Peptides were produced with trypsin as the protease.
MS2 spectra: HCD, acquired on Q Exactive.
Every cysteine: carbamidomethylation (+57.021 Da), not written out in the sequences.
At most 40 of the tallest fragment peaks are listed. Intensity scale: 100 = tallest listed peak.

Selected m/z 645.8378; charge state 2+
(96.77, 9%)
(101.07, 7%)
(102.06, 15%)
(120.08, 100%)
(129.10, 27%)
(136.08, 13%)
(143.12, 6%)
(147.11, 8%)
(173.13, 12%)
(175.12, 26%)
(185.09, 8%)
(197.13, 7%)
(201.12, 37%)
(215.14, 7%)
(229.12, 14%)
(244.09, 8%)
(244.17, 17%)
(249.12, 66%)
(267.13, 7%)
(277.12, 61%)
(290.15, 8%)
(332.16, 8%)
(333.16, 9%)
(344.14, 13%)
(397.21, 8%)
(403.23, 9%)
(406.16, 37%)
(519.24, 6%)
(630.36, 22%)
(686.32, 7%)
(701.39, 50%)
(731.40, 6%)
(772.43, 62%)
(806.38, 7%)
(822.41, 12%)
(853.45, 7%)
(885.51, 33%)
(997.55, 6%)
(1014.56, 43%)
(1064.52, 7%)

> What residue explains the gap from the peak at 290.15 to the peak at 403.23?
The gap equals 113.08 and corresponds to leucine or isoleucine (L/I), which has a residue mass of 113.08.

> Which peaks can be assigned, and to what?
175.12 -> y1 +R, 290.15 -> y2 +D, 403.23 -> y3 +I, 630.36 -> y5 +NL, 701.39 -> y6 +A, 772.43 -> y7 +A, 885.51 -> y8 +L, 1014.56 -> y9 +E, 277.12 -> b2 +FE, 406.16 -> b3 +E, 519.24 -> b4 +L, 249.12 -> a2, 201.12 -> int. ID-CO, 229.12 -> int. ID, 102.06 -> imm(E), 120.08 -> imm(F)

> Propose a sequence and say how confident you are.
FEELAANLIDR
Conf.: 0.99

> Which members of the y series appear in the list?
y1, y2, y3, y5, y6, y7, y8 and y9.

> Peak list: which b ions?
b2, b3 and b4.